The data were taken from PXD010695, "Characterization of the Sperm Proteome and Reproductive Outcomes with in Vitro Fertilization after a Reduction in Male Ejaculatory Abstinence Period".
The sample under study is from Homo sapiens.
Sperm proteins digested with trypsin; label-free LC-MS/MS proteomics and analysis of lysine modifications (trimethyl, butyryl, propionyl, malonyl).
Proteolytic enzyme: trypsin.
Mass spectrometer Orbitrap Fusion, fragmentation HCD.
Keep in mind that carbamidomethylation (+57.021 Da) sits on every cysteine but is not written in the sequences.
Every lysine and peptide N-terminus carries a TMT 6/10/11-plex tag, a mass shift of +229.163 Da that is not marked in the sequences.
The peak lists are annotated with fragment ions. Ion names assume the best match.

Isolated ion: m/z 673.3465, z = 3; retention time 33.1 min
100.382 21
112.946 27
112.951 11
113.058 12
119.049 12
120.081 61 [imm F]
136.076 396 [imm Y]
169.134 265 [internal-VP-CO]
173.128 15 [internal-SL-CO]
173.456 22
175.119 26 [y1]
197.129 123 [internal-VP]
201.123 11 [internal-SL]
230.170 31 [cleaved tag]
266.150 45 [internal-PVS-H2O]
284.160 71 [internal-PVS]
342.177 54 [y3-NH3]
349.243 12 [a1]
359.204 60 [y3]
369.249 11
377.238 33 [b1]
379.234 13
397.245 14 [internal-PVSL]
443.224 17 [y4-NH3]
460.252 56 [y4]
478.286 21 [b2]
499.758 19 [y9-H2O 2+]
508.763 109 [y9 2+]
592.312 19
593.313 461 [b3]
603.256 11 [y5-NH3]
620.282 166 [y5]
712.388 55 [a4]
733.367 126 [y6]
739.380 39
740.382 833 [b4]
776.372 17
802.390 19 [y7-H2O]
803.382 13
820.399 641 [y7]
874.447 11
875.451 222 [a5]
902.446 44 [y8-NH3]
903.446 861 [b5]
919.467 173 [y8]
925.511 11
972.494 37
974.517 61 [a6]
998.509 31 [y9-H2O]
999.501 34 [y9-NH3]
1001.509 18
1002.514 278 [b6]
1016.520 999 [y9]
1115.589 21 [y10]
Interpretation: FTDFYVPVSLCTPSR - 99%
Modified residues: only the fixed ones; Elemental formula: C90[13C]4H141N20[15N]O26S; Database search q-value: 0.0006; Protein's organism: Homo sapiens; Precursor neutral mass: 2017.018 Da